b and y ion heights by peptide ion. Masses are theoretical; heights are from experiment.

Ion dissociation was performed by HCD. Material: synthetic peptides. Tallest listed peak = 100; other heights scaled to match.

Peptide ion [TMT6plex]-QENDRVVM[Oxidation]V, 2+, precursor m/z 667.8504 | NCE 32
(265.1216,50) y2
(358.2288,40) b1
(364.1901,12) y3
(436.7248,64) b5++
(486.2590,14) b6++
(487.2714,36) b2
(535.7932,63) b7++
(601.3143,17) b3
(609.3109,64) b8++
(619.3596,54) y5
(716.3412,100) b4
(848.4294,18) y7
(977.4720,10) y8
(1070.5792,9) b7

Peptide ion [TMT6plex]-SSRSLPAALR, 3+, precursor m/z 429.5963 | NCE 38
(175.1190,81) y1
(264.1686,27) y5++
(280.6713,41) b3++
(288.2030,5) y2
(317.2022,8) b1
(324.1873,16) b4++
(359.2401,13) y3
(380.7294,16) b5++
(404.2343,11) b2
(429.2558,20) b6++
(430.2773,79) y4
(442.2773,2) y8++
(464.7743,61) b7++
(485.7932,7) y9++
(500.2929,58) b8++
(527.3300,100) y5
(556.8349,17) b9++
(640.4141,10) y6
(727.4461,17) y7
(760.4515,1) b5
(928.5413,4) b7
(999.5784,4) b8

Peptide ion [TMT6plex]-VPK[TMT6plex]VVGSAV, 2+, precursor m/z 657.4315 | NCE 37
(118.0863,1) y1
(189.1234,4) y2
(329.2386,100) b1
(426.2914,1) b2
(432.2453,1) y5
(441.8125,29) b4++
(491.3467,35) b5++
(493.3158,3) y8++
(519.8574,18) b6++
(563.3734,33) b7++
(598.8920,18) b8++
(783.5493,1) b3
(882.6177,1) b4
(888.5716,2) y7
(985.6243,49) y8

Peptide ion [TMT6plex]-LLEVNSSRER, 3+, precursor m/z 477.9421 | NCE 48
(175.1190,47) y1
(274.1510,3) y4++
(304.1616,13) y2
(317.6670,4) y5++
(343.2543,100) b1
(374.6884,3) y6++
(424.2227,6) y7++
(456.3383,68) b2
(488.7440,2) y8++
(545.2860,5) y9++
(547.2947,2) y4
(585.3809,54) b3
(634.3267,2) y5
(684.4493,5) b4
(748.3696,2) y6
(798.4922,2) b5
(847.4380,1) y7

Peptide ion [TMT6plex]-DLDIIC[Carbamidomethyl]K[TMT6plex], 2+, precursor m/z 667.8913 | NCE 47
(345.1971,57) b1
(376.2757,13) y1
(458.2812,11) b2
(536.3064,16) y2
(573.3082,100) b3
(649.3904,6) y3
(686.3922,13) b4
(762.4745,3) y4
(799.4763,3) b5
(877.5015,1) y5

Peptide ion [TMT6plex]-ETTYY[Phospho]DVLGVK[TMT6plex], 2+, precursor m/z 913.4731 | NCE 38
(359.2128,49) b1
(376.2757,100) y1
(460.2605,26) b2
(475.3441,16) y2
(532.3656,65) y3
(561.3082,21) b3
(645.4497,29) y4
(724.3715,15) b4
(744.5181,32) y5
(859.5450,9) y6
(967.4011,8) b5
(1082.4281,32) b6
(1102.5747,7) y7
(1181.4965,14) b7
(1265.6381,4) y8
(1294.5806,9) b8
(1351.6021,7) b9
(1366.6857,3) y9
(1450.6704,7) b10
(1467.7334,4) y10